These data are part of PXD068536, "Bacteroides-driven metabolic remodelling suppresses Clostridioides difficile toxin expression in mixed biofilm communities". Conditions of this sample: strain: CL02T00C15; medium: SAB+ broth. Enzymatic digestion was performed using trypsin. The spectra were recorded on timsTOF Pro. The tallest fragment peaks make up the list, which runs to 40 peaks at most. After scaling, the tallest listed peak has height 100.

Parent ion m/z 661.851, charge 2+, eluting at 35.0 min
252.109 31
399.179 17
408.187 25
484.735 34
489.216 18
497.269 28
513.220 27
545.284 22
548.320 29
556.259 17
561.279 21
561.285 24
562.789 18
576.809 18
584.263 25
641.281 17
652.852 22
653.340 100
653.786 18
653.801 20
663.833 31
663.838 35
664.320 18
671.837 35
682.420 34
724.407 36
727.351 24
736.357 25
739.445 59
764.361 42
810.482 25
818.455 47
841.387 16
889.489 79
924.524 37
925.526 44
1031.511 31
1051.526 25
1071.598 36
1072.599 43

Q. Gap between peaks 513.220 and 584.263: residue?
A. The residue matching the gap of 71.043 is alanine (A), residue mass 71.037.

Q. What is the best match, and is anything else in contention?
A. HNFNAGPSILPR, probability 99%

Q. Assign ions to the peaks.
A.
- 252.109: b(2)
- 399.179: b(3)
- 513.220: b(4)
- 556.259: a(5)
- 584.263: b(5)
- 641.281: b(6)
- 652.852: prec-H2O^2
- 653.340: prec-NH3^2
- 682.420: y(6)
- 739.445: y(7)
- 810.482: y(8)
- 924.524: y(9)
- 1051.526: b(10)
- 1071.598: y(10)
- 1072.599: y(10) 13C

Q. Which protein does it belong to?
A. Phosphoserine aminotransferase (serC, A0A5C6KGC3), residues 4 to 15.

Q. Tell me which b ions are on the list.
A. b2, b3, b4, b5, b6 and b10.

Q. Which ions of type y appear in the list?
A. y6, y7, y8, y9 and y10.

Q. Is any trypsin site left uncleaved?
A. Missed sites: 0.